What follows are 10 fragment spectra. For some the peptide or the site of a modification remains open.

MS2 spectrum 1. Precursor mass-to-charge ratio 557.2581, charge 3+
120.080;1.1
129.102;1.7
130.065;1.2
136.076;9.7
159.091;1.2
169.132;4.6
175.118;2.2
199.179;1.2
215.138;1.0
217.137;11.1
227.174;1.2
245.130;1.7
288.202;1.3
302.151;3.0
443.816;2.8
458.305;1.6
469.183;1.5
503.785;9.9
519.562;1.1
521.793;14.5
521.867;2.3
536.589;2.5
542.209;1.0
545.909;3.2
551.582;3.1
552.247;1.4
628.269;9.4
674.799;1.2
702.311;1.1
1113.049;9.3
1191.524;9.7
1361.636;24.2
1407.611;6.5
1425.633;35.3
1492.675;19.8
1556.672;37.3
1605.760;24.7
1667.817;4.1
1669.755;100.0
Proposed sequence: IMGIPEEEQM(ox)GLLR with a calcium ion in place of two protons (+37.947 Da); the site is not settled (90%)
Ions assigned: 175.118 is y1, 288.202 is y2, 458.305 is y4, 628.269 is y10++, 1425.633 is y12, 1556.672 is y13, 519.562 is y13+++, 245.130 is b2, 302.151 is b3, 1191.524 is y10-CH4SO, 1361.636 is y12-CH4SO, 1407.611 is y12-H2O, 1492.675 is y13-CH4SO, 217.137 is a2, 551.582 is parent-NH3+++, 1669.755 is parent

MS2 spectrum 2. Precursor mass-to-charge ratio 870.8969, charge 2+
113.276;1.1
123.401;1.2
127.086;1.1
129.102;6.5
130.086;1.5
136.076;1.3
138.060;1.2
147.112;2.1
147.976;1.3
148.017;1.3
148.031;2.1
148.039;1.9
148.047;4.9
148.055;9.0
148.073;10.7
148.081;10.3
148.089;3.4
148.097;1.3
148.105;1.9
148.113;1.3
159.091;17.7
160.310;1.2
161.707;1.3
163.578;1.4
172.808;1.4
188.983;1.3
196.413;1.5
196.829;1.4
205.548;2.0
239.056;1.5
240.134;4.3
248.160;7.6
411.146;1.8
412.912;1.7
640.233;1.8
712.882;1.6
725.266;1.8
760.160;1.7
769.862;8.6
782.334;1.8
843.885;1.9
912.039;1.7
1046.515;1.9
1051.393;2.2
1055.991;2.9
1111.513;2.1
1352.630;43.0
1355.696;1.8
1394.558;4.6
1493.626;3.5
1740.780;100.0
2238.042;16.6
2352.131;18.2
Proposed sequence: AMWPDGQQDITEVTK + a sodium ion in place of a proton (+21.982 Da) (site open) (40%)
Ions assigned: 147.112 is y1, 248.160 is y2, 1352.630 is y12, 769.862 is y13++, 1051.393 is b9, 1394.558 is b12, 1493.626 is b13, 129.102 is y1-H2O, 130.086 is y1-NH3, 1740.780 is parent, 159.091 is Imm-W

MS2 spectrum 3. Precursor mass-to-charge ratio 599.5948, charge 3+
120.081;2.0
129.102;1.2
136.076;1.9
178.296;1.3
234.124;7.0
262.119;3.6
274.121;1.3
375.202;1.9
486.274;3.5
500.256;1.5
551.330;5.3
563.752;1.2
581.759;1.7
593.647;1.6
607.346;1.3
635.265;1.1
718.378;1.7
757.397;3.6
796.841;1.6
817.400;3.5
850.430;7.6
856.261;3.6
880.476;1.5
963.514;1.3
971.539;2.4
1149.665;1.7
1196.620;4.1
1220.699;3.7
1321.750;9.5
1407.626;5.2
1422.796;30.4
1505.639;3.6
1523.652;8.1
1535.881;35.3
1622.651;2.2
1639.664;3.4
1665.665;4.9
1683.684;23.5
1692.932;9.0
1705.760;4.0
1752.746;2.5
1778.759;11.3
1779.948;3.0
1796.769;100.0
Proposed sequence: IC(cam)DQWDALGSLTHSR with a calcium ion in place of two protons (+37.947 Da); the site is not settled (40%)
Ions assigned: 500.256 is y4, 757.397 is y7, 1523.652 is y13, 1683.684 is y14, 274.121 is b2, 856.261 is b6, 1622.651 is b14, 1505.639 is y13-H2O, 1665.665 is y14-H2O, 1796.769 is parent

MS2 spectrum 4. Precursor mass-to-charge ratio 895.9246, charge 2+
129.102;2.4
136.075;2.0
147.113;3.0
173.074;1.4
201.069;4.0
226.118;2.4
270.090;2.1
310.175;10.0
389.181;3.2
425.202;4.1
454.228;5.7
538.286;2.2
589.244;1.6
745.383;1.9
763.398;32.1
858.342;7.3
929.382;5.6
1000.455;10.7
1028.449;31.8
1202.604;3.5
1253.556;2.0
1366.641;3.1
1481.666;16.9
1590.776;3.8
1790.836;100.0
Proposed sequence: no confident match

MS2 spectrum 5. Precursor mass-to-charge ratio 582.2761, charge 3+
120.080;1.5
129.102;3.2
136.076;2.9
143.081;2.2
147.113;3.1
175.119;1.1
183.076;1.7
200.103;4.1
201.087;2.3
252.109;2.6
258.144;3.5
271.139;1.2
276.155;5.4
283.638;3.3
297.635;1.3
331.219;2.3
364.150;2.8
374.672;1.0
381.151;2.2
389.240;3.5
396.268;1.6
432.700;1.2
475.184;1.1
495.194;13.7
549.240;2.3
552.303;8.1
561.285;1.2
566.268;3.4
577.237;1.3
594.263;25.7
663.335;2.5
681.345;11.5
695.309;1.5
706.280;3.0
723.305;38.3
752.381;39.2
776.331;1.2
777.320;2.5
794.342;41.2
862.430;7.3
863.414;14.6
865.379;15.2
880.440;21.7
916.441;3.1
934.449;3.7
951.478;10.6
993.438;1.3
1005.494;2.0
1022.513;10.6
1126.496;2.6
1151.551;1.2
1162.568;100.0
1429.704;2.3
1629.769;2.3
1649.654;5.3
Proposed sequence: (cam)-GHENVEAAQAEYIEK (55%) or GH(cam)ENVEAAQAEYIEK (15%)
The peaks do not settle the modification site.
Ions assigned, assuming the first: 147.113 is y1, 276.155 is y2, 389.240 is y3, 552.303 is y4, 681.345 is y5, 752.381 is y6, 880.440 is y7, 951.478 is y8, 1022.513 is y9, 1151.551 is y10, 252.109 is b2, 381.151 is b3, 495.194 is b4, 594.263 is b5, 297.635 is b5++, 723.305 is b6, 794.342 is b7, 865.379 is b8, 993.438 is b9, 129.102 is y1-H2O, 258.144 is y2-H2O, 663.335 is y5-H2O, 862.430 is y7-H2O, 863.414 is y7-NH3, 934.449 is y8-NH3, 1005.494 is y9-NH3, 577.237 is b5-NH3, 706.280 is b6-NH3, 776.331 is b7-H2O, 777.320 is b7-NH3, 566.268 is a5, 695.309 is a6, 143.081 is int AA, 183.076 is int EA-H2O, 200.103 is int AQ, 201.087 is int EA, 271.139 is int AAQ, 364.150 is int AEY, 136.076 is Imm-Y

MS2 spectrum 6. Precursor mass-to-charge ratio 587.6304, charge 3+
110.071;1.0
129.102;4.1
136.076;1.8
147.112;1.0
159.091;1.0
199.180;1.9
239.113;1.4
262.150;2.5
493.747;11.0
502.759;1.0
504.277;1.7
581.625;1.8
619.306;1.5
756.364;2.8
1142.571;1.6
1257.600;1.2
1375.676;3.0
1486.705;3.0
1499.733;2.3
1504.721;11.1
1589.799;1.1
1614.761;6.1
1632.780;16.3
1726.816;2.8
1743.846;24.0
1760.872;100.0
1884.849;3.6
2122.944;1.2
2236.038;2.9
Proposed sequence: KQELEEILHDLESR and a sodium ion in place of a proton (+21.982 Da), position not fixed by the fragments (90%)
Ions assigned: 262.150 is y2, 504.277 is y4, 619.306 is y5, 756.364 is y6, 1375.676 is y11, 1504.721 is y12, 1632.780 is y13, 1142.571 is b9, 1257.600 is b10, 1499.733 is b12, 1486.705 is y12-H2O, 1614.761 is y13-H2O, 581.625 is parent-H2O+++, 1760.872 is parent, 110.071 is Imm-H

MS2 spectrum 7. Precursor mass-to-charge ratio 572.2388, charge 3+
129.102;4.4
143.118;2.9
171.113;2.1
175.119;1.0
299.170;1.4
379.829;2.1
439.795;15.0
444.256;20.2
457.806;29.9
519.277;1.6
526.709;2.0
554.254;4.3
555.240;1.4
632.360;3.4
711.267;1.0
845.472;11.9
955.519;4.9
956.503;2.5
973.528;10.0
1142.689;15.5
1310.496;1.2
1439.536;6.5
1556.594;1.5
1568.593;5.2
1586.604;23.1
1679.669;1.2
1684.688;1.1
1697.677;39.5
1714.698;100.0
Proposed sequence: KFEEEGNPYYSSAR with a calcium ion in place of two protons (+37.947 Da); the site is not settled (40%)
Ions assigned: 175.119 is y1, 1310.496 is y11, 1439.536 is y12, 1586.604 is y13, 711.267 is y12-H2O++, 1568.593 is y13-H2O, 1714.698 is parent

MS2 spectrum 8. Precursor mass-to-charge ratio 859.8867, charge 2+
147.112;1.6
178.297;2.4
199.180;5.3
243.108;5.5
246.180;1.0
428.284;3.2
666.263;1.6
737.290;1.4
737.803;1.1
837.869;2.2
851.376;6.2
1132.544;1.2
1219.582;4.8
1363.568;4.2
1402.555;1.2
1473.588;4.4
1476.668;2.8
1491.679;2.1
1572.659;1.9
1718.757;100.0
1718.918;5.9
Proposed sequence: NQLEESEFTC(cam)AAAVK and a sodium ion in place of a proton (+21.982 Da), position not fixed by the fragments (40%)
Ions assigned: 147.112 is y1, 246.180 is y2, 1363.568 is y12, 1476.668 is y13, 243.108 is b2, 1402.555 is b12, 1473.588 is b13, 1572.659 is b14, 851.376 is parent-NH3++, 1718.757 is parent

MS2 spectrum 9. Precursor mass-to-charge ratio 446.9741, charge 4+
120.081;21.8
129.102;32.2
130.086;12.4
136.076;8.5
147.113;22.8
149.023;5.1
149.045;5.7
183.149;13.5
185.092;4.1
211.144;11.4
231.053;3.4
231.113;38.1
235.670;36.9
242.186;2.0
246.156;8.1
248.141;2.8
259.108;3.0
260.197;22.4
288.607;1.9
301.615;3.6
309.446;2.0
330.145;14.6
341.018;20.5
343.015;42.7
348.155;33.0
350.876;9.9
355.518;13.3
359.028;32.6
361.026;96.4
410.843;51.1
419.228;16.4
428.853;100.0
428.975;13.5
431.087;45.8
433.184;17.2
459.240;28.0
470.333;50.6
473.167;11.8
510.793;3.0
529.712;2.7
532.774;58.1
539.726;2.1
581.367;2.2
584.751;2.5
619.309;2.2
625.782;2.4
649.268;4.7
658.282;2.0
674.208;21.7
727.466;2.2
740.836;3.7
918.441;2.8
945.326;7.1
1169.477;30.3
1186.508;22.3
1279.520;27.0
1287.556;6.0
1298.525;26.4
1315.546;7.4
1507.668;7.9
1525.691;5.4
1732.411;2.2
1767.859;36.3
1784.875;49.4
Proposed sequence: QFSSADEAALKEPIIK, carrying a calcium ion in place of two protons (+37.947 Da) at an undetermined site (40%)
Ions assigned: 147.113 is y1, 260.197 is y2, 470.333 is y4, 235.670 is y4++, 727.466 is y6, 674.208 is b6, 945.326 is b9, 1186.508 is b11, 1315.546 is b12, 658.282 is b12++, 1525.691 is b14, 129.102 is y1-H2O, 130.086 is y1-NH3, 242.186 is y2-H2O, 581.367 is y5-H2O, 259.108 is b2-NH3, 1169.477 is b11-NH3, 584.751 is b11-H2O++, 1298.525 is b12-NH3, 649.268 is b12-H2O++, 1507.668 is b14-H2O, 248.141 is a2, 1287.556 is a12, 1784.875 is parent, 120.081 is Imm-F

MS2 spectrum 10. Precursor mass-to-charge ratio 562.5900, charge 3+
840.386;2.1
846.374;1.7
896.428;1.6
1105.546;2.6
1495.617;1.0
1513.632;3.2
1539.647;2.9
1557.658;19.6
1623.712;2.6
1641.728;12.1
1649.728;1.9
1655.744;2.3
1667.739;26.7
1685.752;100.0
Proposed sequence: none found

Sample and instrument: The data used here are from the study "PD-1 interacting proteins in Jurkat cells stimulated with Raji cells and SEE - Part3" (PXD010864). The sample was sourced from Homo sapiens. For digestion, trypsin was used. The instrument was Orbitrap Fusion Lumos. Charge deconvolution was applied to those fragments whose charge was readable.